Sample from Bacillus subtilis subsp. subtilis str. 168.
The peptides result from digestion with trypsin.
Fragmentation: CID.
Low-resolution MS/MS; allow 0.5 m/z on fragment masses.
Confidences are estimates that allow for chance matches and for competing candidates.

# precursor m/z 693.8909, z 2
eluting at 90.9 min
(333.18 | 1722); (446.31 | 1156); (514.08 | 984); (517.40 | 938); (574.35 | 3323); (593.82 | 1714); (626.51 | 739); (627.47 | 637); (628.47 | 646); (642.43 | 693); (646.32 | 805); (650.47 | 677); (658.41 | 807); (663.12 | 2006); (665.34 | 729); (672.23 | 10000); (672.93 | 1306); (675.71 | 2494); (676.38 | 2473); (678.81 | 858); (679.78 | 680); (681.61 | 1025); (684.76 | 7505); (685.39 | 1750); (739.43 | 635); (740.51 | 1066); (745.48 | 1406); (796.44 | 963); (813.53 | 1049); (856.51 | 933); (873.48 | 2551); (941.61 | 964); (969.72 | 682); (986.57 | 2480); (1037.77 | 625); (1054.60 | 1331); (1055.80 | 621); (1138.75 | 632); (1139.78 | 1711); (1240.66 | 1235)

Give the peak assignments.
333.18,y2 +WK
446.31,y3 +I
517.40,y4 +A
574.35,y5 +G
745.48,y6 +K[+43.0058]
873.48,y7 +Q
986.57,y8 +L
593.82,y10++ +SI
658.41,y11++ +E
642.43,b6
813.53,b7 +K[+43.0058]
941.61,b9 +GA
1054.60,b10 +I
1240.66,b11 +W
856.51,y7-NH3
796.44,b7-NH3
684.76,precursor-H2O++
1055.80,b10 isotope

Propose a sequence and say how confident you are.
1. AESILQK[+43.0058]GAIWK | 90%

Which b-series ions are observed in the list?
b6, b7, b9, b10 and b11.

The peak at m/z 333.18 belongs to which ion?
m/z: 333.18 | Ion: y2 | Description: the last 2 residues (WK), charge 1+